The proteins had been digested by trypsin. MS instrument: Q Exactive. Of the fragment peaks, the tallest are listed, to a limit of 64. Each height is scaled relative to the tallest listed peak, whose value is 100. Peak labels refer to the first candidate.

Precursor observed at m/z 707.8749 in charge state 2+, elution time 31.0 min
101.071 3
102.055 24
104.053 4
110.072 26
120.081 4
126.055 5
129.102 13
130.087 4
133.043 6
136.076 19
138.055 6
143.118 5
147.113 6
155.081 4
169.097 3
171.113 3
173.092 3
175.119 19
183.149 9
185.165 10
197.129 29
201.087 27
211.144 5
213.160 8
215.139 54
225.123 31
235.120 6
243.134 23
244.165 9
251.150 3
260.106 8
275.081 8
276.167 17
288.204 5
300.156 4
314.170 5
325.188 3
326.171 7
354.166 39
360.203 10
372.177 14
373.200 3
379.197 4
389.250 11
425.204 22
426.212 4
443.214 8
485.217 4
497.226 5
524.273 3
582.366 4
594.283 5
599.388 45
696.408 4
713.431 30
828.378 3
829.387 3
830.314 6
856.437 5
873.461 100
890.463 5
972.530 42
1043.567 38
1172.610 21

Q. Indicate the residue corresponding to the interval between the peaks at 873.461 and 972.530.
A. The gap equals 99.069 and corresponds to valine (V), which has a residue mass of 99.068.

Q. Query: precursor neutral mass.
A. Taking the proton mass 1.00728 off the m/z and then multiplying by 2 gives 1413.735 Da.

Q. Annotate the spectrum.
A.
175.119: y1
276.167: y2
389.250: y3
599.388: y5
713.431: y6
873.461: y7
972.530: y8
1043.567: y9
1172.610: y10
243.134: b2
372.177: b3
443.214: b4
582.366: y5-NH3
696.408: y6-NH3
856.437: y7-NH3
225.123: b2-H2O
354.166: b3-H2O
425.204: b4-H2O
524.273: b5-H2O
102.055: a1
215.139: a2
143.118: internal AV-CO
171.113: internal AV
173.092: internal EA-CO
183.149: internal PI-CO
201.087: internal EA
211.144: internal PI
260.106: internal VC[Carbamidomethyl]
275.081: internal C[Carbamidomethyl]N
300.156: internal EAV
314.170: internal LEA
325.188: internal NPI
485.217: internal C[Carbamidomethyl]NPI
133.043: C(cam) immonium

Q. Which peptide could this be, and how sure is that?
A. ELEAVC[Carbamidomethyl]NPIITR (99%)

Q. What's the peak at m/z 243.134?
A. The peak at m/z 243.134 belongs to b2, i.e. the first 2 residues (EL), charge 1+.